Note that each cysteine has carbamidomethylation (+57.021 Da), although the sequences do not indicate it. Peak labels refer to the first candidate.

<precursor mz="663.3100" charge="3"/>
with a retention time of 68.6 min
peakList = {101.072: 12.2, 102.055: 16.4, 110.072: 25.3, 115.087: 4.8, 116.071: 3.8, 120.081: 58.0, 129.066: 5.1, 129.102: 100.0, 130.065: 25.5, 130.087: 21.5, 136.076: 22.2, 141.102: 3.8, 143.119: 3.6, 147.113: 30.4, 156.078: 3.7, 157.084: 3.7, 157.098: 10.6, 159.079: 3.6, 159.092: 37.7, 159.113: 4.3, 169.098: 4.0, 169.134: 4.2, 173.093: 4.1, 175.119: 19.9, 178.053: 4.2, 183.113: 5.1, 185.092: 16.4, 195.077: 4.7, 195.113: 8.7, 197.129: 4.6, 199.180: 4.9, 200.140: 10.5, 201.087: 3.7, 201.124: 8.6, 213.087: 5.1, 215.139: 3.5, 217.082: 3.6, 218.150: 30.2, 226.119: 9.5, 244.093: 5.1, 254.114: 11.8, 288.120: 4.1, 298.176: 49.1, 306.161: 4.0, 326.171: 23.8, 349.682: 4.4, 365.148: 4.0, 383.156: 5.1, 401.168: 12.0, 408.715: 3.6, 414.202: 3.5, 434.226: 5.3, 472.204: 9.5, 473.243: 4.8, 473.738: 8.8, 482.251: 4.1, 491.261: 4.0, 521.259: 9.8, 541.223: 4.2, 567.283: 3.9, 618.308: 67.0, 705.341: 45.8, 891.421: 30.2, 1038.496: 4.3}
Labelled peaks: {"102.055": "imm(E)", "120.081": "imm(F)", "129.102": "y1-H2O+", "130.087": "y1-NH3+", "147.113": "y1+", "159.092": "imm(W)", "200.140": "y2-H2O+", "201.124": "y2-NH3+", "218.150": "y2+", "288.120": "int SEA", "401.168": "int PSSE", "434.226": "y4+", "472.204": "int PSSEA", "521.259": "y5+", "618.308": "y6+", "705.341": "y7+", "891.421": "y8+", "1038.496": "y9+"}
Ranking:
- [Acetyl]-M[Oxidation]EIFKNEFWSPSSEAK, probability 0.99
Modifications: acetylation on the N-terminus and oxidation on M1
Theoretical neutral mass: 1986.9033 Da
Mass error: +2.4 ppm
Bonds covered: 8 of 15
From protein: Rho GTPase-activating protein 25 (ARHGAP25, P42331)
Measured neutral mass: 1986.908 Da
Stretches of unproven order: M1-E7, S13-E14

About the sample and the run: The sample was obtained from Homo sapiens. Proteolysis was carried out with trypsin. The technique used to fragment the peptides was HCD.